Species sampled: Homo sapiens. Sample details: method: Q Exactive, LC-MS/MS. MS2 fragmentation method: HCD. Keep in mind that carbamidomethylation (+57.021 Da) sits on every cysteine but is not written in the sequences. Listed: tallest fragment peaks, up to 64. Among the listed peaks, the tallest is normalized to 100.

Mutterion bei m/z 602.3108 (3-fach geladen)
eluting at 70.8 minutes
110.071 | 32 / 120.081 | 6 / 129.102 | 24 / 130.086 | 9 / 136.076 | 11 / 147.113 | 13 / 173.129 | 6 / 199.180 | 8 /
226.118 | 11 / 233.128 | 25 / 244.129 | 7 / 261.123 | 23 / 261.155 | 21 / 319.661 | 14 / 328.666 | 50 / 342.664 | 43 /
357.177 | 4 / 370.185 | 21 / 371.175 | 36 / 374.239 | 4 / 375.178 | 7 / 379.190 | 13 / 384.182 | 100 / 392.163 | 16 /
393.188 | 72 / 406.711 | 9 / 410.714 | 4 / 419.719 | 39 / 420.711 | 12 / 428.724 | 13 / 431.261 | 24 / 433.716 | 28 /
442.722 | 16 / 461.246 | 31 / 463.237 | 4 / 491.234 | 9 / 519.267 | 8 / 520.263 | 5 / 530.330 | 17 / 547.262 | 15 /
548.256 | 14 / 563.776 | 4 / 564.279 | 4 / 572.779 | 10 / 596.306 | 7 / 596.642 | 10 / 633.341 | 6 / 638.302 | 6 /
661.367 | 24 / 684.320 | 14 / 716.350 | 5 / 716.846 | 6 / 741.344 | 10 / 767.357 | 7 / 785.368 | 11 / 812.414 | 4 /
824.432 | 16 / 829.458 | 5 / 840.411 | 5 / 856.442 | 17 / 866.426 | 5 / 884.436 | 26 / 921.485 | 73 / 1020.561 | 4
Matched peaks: [(147.113, "y1 +K"), (261.155, "y2 +N"), (374.239, "y3 +I"), (431.261, "y4 +G"), (530.330, "y5 +V"), (661.367, "y6 +M"), (824.432, "y7 +Y"), (921.485, "y8 +P"), (461.246, "y8 2+"), (1020.561, "y9 +V"), (547.262, "b4"), (684.320, "b5 +H"), (342.664, "b5 2+"), (785.368, "b6 +T"), (393.188, "b6 2+"), (884.436, "b7 +V"), (442.722, "b7 2+"), (572.779, "b9 2+ +PY"), (638.302, "b10 2+ +M"), (716.350, "b12 2+ +VG"), (129.102, "y1-H2O"), (130.086, "y1-NH3"), (244.129, "y2-NH3"), (767.357, "b6-H2O"), (384.182, "b6-H2O 2+"), (866.426, "b7-H2O"), (433.716, "b7-H2O 2+"), (563.776, "b9-H2O 2+"), (519.267, "a4"), (856.442, "a7"), (596.306, "prec-H2O 3+"), (233.128, "PY-CO internal"), (261.123, "PY internal"), (392.163, "PYM internal"), (491.234, "VPYM internal"), (548.256, "PYMVG internal"), (110.071, "immonium H"), (120.081, "immonium F"), (136.076, "immonium Y"), (564.279, "b9-H2O 2+ iso1"), (596.642, "prec-H2O 3+ iso1"), (716.846, "b12 2+ iso1")]
Sequence: ERNFHTVPYMVGINK
Match confidence: very high, 99%
Modified residues: none; Molecular formula: C81H125N23O22S; Calculated monoisotopic mass: 1803.9090 Da; Precursor error: +0.9 ppm; Cleavages seen: 11 of 14; Precursor neutral mass: 1803.911 Da; Residues whose order the peaks leave open: E1-F4